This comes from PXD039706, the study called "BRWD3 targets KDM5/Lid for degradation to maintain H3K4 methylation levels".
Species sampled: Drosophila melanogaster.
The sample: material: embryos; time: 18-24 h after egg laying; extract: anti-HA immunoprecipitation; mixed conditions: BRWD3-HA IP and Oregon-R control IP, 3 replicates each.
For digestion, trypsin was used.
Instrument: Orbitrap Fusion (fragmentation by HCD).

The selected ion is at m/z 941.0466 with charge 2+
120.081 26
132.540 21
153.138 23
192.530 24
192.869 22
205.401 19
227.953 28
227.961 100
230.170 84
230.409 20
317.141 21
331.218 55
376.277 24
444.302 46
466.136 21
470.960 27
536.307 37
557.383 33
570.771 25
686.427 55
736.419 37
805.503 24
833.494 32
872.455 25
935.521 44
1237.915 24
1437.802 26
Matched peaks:
376.277,y1
536.307,y2
736.419,y4
935.521,y6
1437.802,y10
331.218,b1
444.302,b2
557.383,b3
686.427,b4
833.494,b5
805.503,a5
120.081,imm F
230.170,tag ion
Top candidate: [+229.1629]-TLIEFIAQSIC[+57.0215]K[+229.1629], 99%
Modified residues: a TMT 6/10/11-plex tag on the N-terminus, carbamidomethylation on C11 and a TMT 6/10/11-plex tag on K12
Molecular formula: C80[13C]8H147N17[15N]2O23S
Mass error: -3.2 ppm
Protein: Cytosol aminopeptidase (S-Lap2, Q9VSM7)
Residues: 533-544
Protein's organism: Drosophila melanogaster
Measured neutral mass: 1880.079 Da